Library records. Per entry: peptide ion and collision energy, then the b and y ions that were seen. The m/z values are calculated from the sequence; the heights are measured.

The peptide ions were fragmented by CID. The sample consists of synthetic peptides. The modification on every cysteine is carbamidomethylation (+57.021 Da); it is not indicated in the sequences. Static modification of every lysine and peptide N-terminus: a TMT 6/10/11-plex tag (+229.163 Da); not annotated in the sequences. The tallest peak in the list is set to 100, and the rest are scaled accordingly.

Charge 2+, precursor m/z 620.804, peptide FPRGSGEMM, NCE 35
```
281.10 → 6 "y(2)"
344.21 → 2 "b(4)^2"
377.24 → 20 "b(1)"
387.73 → 2 "b(5)^2"
416.24 → 7 "b(6)^2"
467.16 → 23 "y(4)"
474.29 → 3 "b(2)"
480.76 → 100 "b(7)^2"
546.28 → 44 "b(8)^2"
611.22 → 17 "y(6)"
630.39 → 4 "b(3)"
774.45 → 1 "b(5)"
831.47 → 2 "b(6)"
864.37 → 48 "y(8)"
960.51 → 10 "b(7)"
1091.55 → 4 "b(8)"
```

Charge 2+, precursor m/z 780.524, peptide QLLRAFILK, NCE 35
```
358.23 → 16 "b(1)"
376.28 → 100 "y(1)"
471.31 → 21 "b(2)"
479.81 → 5 "b(6)^2"
488.83 → 5 "y(6)^2"
489.36 → 58 "y(2)"
536.35 → 26 "b(7)^2"
545.37 → 11 "y(7)^2"
584.40 → 21 "b(3)"
592.89 → 26 "b(8)^2"
602.44 → 53 "y(3)"
740.50 → 42 "b(4)"
749.51 → 58 "y(4)"
811.54 → 5 "b(5)"
820.55 → 47 "y(5)"
958.60 → 16 "b(6)"
976.65 → 16 "y(6)"
1071.69 → 32 "b(7)"
1089.73 → 11 "y(7)"
1184.77 → 68 "b(8)"
1202.82 → 42 "y(8)"
```

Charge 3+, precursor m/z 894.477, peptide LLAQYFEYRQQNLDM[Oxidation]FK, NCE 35
```
343.25 → 6 "b(1)"
376.28 → 12 "y(1)"
456.34 → 6 "b(2)"
527.38 → 6 "b(3)"
655.43 → 12 "b(4)"
670.38 → 31 "y(3)"
794.41 → 25 "y(10)^2"
818.50 → 25 "b(5)"
835.45 → 6 "b(11)^2"
932.47 → 19 "y(12)^2"
965.57 → 6 "b(6)"
1006.53 → 100 "b(14)^2"
1094.61 → 38 "b(7)"
1113.55 → 12 "y(15)^2"
1153.58 → 6 "b(16)^2"
1170.09 → 19 "y(16)^2"
```

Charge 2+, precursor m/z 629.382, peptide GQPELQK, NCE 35
```
287.19 → 21 "b(1)"
376.28 → 27 "y(1)"
415.25 → 64 "b(2)"
422.26 → 3 "y(5)^2"
486.29 → 4 "y(6)^2"
504.33 → 15 "y(2)"
512.30 → 2 "b(3)"
617.42 → 27 "y(3)"
641.35 → 19 "b(4)"
746.46 → 5 "y(4)"
754.43 → 11 "b(5)"
843.51 → 100 "y(5)"
882.49 → 14 "b(6)"
971.57 → 3 "y(6)"
```

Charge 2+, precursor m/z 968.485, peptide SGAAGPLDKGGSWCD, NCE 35
```
317.20 → 4 "b(1)"
374.22 → 7 "b(2)"
445.26 → 16 "b(3)"
516.30 → 17 "b(4)"
573.32 → 13 "b(5)"
628.37 → 14 "b(9)^2"
656.88 → 8 "b(10)^2"
670.37 → 2 "b(6)"
682.33 → 2 "y(10)^2"
685.40 → 8 "b(11)^2"
783.46 → 8 "b(7)"
810.39 → 2 "y(14)^2"
821.95 → 3 "b(13)^2"
898.48 → 100 "b(8)"
901.97 → 2 "b(14)^2"
1038.49 → 84 "y(7)"
1153.51 → 10 "y(8)"
1255.74 → 2 "b(9)"
1266.60 → 1 "y(9)"
1363.65 → 10 "y(10)"
1369.78 → 1 "b(11)"
1420.67 → 15 "y(11)"
1491.71 → 8 "y(12)"
1562.75 → 2 "y(13)"
1619.77 → 4 "y(14)"
```

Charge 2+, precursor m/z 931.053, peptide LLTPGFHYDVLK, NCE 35
```
343.25 → 22 "b(1)"
376.28 → 17 "y(1)"
456.34 → 29 "b(2)"
489.36 → 18 "y(2)"
502.29 → 1 "y(6)^2"
557.39 → 49 "b(3)"
588.43 → 40 "y(3)"
604.34 → 1 "y(8)^2"
637.34 → 10 "b(9)^2"
652.86 → 13 "y(9)^2"
654.44 → 2 "b(4)"
686.88 → 4 "b(10)^2"
703.46 → 19 "y(4)"
711.46 → 4 "b(5)"
743.42 → 3 "b(11)^2"
759.93 → 3 "y(11)^2"
858.53 → 13 "b(6)"
866.52 → 24 "y(5)"
995.59 → 11 "b(7)"
1003.58 → 20 "y(6)"
1150.65 → 6 "y(7)"
1158.65 → 5 "b(8)"
1207.67 → 10 "y(8)"
1273.68 → 31 "b(9)"
1304.72 → 100 "y(9)"
1372.75 → 8 "b(10)"
1405.77 → 19 "y(10)"
1485.83 → 10 "b(11)"
1518.85 → 13 "y(11)"
```